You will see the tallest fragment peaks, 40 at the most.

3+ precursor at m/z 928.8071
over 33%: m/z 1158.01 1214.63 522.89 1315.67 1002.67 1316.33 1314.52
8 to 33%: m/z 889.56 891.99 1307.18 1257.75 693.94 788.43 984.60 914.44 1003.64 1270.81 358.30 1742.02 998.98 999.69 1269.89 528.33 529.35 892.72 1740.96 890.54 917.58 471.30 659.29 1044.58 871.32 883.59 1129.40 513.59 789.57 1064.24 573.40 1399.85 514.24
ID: [TMT6plex]-QLGMETLPGLEVQDEQQ[Deamidated]ETRPR [50%]; alternatively [TMT6plex]-QLGMETLPGLEVQDEQ[Deamidated]QETRPR [35%]; alternatively [TMT6plex]-QLGMETLPGLEVQ[Deamidated]DEQQETRPR [10%]
Same sequence; the site is what is uncertain.
Observed mass: 2783.399 Da
Fragment ions, assuming the first:
ion	m/z
b1	358.30
b2	471.30
y8 2+	522.89
b3	528.33
y4	529.35
b4	659.29
y11 2+	693.94
b5	788.43
b5 iso1	789.57
b14 2+	871.32
b6	889.56
b6 iso1	890.54
y15 2+	891.99
b7-H2O	984.60
y17 2+	998.98
b16 2+	999.69
b7	1002.67
b7 iso1	1003.64
y8	1044.58
b17 2+	1064.24
y19 2+	1129.40
y20 2+	1158.01
b10	1269.89
b14	1740.96
b14 iso1	1742.02

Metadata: Species of origin: Paratrimastix pyriformis. The sample: material: cells; tmt channels: differential centrifugation subcellular fractions (LOPIT). Protease: trypsin. Mass spectrometer Orbitrap Fusion, fragmentation CID. MS2 resolution: low (0.5 m/z tolerance).